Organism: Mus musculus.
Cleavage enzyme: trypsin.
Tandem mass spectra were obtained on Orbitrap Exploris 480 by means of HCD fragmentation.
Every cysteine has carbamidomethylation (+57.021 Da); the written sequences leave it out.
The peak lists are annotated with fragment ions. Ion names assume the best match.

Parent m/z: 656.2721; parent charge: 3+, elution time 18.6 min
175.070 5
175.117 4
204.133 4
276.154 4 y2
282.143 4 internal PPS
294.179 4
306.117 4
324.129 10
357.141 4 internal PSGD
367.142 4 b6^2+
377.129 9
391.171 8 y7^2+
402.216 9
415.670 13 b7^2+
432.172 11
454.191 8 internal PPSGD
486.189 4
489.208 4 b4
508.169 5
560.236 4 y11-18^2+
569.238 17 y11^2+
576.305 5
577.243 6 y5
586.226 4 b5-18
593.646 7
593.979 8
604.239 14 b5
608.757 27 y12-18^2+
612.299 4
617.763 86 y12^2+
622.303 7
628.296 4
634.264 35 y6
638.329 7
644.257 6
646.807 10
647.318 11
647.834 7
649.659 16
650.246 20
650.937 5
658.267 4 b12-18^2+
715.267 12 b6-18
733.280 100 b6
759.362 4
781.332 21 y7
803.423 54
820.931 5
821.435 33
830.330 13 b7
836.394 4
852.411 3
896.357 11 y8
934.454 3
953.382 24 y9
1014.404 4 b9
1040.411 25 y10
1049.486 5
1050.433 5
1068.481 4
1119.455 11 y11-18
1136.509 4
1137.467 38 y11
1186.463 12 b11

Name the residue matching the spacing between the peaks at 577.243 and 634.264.
The residue mass of glycine (G) is 57.021, which matches the gap of 57.021.

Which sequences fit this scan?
{"KNDMDEPPSGDFGGDEEK": "99%"}

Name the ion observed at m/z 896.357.
At m/z 896.357 the ion is y8, which denotes the last 8 residues (DFGGDEEK), charge 1+.

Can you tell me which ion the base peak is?
The ion b6 accounts for m/z 733.280: the first 6 residues (KNDMDE), charge 1+.

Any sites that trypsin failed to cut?
1 altogether: after K1.

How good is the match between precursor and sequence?
Since the calculated m/z is 656.2705, the error works out to +2.4 ppm.